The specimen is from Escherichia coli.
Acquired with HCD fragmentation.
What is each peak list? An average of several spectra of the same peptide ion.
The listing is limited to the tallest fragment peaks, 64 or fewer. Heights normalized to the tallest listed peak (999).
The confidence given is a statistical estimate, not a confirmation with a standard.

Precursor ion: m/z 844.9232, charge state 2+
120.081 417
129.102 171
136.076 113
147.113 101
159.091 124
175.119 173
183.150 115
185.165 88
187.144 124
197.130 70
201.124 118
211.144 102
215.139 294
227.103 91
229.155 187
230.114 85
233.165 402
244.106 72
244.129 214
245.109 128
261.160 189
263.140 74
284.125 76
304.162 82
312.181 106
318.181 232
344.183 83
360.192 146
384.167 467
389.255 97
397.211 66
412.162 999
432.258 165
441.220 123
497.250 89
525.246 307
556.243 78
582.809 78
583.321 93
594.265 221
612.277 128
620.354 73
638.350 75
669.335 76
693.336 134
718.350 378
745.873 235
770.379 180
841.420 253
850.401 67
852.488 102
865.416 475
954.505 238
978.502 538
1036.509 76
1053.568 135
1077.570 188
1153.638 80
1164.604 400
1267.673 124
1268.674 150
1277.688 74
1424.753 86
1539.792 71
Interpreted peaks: 147.113 = y1, 432.258 = y3, 718.350 = y6, 865.416 = y7, 978.502 = y8, 1077.570 = y9, 1164.604 = y10, 582.809 = y10 2+, 1277.688 = y11, 412.162 = b4, 525.246 = b5, 612.277 = b6, 129.102 = y1-H2O, 594.265 = b6-H2O, 693.336 = b7-H2O, 384.167 = a4, 497.250 = a5, 201.124 = internal LS, 233.165 = internal LF-CO, 244.106 = internal GW, 261.160 = internal LF, 318.181 = internal LFG, 120.081 = Imm-F, 159.091 = Imm-W, 583.321 = y10 2+ isotope
Leading candidate: Q[Gln->pyro-Glu]GGWLSVLFGNDERK
Match confidence: 0.99
Modified residues: cyclisation to pyroglutamate on Q1
Elemental formula: C76H113N21O23
Calculated monoisotopic mass: 1687.8318 Da
Matched intensity: 58%
Bond coverage: 8 of 14
From protein: Formate hydrogenlyase subunit 5 (hycE, P16431)
Protein's organism: Escherichia coli
Stretches of unproven order: Q1-W4, G10-D12, E13-R14